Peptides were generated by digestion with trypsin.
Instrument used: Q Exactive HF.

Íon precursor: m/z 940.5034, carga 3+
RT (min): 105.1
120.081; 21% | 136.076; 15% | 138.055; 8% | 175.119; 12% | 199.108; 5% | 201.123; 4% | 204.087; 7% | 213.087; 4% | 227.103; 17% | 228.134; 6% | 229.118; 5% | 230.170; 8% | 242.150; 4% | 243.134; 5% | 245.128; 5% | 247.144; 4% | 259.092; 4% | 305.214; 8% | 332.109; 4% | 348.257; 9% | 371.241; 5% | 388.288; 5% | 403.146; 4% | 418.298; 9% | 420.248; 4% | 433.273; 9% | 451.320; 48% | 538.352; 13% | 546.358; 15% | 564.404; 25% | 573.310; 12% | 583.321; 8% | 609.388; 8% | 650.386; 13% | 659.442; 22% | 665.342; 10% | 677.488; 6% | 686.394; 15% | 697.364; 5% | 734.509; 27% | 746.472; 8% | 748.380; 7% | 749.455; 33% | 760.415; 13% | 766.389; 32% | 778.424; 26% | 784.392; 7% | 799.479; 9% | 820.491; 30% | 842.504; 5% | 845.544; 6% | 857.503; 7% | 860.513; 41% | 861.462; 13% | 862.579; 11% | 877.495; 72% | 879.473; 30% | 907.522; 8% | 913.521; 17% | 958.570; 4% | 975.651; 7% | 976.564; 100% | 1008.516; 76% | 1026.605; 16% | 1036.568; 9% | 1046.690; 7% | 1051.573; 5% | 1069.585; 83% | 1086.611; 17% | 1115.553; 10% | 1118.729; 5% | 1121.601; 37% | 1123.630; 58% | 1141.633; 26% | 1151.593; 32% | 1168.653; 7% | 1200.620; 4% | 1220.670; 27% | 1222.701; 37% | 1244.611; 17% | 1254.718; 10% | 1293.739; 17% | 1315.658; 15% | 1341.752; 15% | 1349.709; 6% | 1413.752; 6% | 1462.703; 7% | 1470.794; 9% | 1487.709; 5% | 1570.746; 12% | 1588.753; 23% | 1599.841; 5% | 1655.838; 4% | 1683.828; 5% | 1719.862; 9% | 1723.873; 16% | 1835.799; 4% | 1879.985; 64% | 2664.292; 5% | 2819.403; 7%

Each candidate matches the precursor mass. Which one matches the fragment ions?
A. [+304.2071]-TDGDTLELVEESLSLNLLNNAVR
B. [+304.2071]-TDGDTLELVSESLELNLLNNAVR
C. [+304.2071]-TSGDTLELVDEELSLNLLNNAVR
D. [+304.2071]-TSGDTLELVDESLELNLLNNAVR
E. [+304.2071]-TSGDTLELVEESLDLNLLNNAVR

Option E.

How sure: 99%
Peak identities:
y1: 175.12
intact tag: 305.21
y5: 573.31
b4: 665.34
y6: 686.39
b5-18: 748.38
b5: 766.39
y7: 799.48
b6-18: 861.46
b6: 879.47
y8: 913.52
b7: 1008.52
y9: 1026.61
b8: 1121.60
y10-18: 1123.63
y10: 1141.63
b9: 1220.67
y11: 1254.72
y12: 1341.75
b10: 1349.71
y13: 1470.79
y14: 1599.84